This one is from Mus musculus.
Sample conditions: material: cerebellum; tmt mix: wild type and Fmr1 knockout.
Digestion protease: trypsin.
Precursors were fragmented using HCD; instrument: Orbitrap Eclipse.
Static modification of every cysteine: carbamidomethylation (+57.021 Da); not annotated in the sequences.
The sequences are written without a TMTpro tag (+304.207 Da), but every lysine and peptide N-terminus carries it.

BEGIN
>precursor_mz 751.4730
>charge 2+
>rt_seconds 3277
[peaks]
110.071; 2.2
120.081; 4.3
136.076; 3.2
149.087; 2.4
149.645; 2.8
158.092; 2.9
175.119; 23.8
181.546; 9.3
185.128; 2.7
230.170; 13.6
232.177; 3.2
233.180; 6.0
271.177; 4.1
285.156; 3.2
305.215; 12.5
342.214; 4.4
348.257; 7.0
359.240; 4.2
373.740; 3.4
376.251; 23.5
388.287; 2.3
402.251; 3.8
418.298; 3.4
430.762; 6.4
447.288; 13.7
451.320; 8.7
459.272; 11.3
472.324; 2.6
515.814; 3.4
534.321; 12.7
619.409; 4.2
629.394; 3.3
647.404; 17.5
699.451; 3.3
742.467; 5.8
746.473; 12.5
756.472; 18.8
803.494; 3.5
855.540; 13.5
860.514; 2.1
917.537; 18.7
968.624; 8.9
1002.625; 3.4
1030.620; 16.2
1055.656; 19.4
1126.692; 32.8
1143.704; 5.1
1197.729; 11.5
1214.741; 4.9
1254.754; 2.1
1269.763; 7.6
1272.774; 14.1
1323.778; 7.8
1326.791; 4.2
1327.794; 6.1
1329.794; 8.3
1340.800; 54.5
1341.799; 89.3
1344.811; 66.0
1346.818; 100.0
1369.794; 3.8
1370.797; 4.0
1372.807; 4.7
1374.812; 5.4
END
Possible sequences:
- AASLVGGGLIALR [99%]
Monoisotopic mass: 1500.9313 Da
Mass error: +0.1 ppm
Explained intensity: 39%
Backbone bonds with an ion: 12 of 12
Organism: Mus musculus
Cleavage: one end was not made by the enzyme
Stretches of unproven order: none
Ion assignments: y1 +R 175.12, y3 +AL 359.24, y4 +I 472.32, y7 +GGL 699.45, y8 +G 756.47, y9 +V 855.54, y10 +L 968.62, y11 +S 1055.66, y12 +A 1126.69, b1 +A 376.25, b2 +A 447.29, b3 +S 534.32, b4 +L 647.40, b5 +V 746.47, b6 +G 803.49, b7 +G 860.51, b8 +G 917.54, b9 +L 1030.62, b10 +I 1143.70, b11 +A 1214.74, y1-NH3 158.09, y2-NH3 271.18, y3-NH3 342.21, b4-H2O 629.39, a1 348.26, a4 619.41, a9 1002.63, prec-H2O++ 742.47, int GGGL 285.16, cleaved tag 305.22